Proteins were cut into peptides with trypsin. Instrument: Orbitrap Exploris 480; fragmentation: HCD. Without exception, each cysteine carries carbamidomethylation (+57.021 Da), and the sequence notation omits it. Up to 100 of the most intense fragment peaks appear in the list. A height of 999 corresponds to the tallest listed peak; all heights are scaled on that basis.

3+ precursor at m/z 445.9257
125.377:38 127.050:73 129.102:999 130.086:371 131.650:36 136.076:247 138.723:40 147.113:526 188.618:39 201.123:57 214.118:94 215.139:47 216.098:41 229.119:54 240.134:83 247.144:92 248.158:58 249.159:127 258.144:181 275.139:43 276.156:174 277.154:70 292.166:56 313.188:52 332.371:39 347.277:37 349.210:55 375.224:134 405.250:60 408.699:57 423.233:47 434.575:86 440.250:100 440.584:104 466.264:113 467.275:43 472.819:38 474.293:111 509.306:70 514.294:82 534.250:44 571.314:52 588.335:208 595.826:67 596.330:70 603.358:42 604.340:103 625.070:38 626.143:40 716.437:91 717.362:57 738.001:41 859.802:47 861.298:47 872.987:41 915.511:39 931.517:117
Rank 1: KYLSQKNVVEK (near certain, 99%)
Mods: none | Calculated monoisotopic mass: 1334.7558 Da | Intensity explained: 77% | Backbone bonds with an ion: 9 of 10 | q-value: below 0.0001 | Measured neutral mass: 1334.755 Da | Order taken from the database: S4-Q5
Peak labels: y1-H2O at 129.10; y1-NH3 at 130.09; Imm-Y at 136.08; y1 at 147.11; internal LS at 201.12; internal NV at 214.12; internal SQ at 216.10; internal VE at 229.12; internal YL-CO at 249.16; y2-H2O at 258.14; b2-NH3 at 275.14; y2 at 276.16; internal YL at 277.15; b2 at 292.17; internal NVV at 313.19; y3 at 375.22; b3 at 405.25; b7-NH3++ at 423.23; precursor-NH3+++ at 440.25; precursor-NH3+++ isotope at 440.58; y8++ at 466.26; y4 at 474.29; y9-NH3++ at 514.29; y5-NH3 at 571.31; y5 at 588.34; y10-NH3++ at 595.83; y10-NH3++ isotope at 596.33; y10++ at 604.34; y6 at 716.44; y8 at 931.52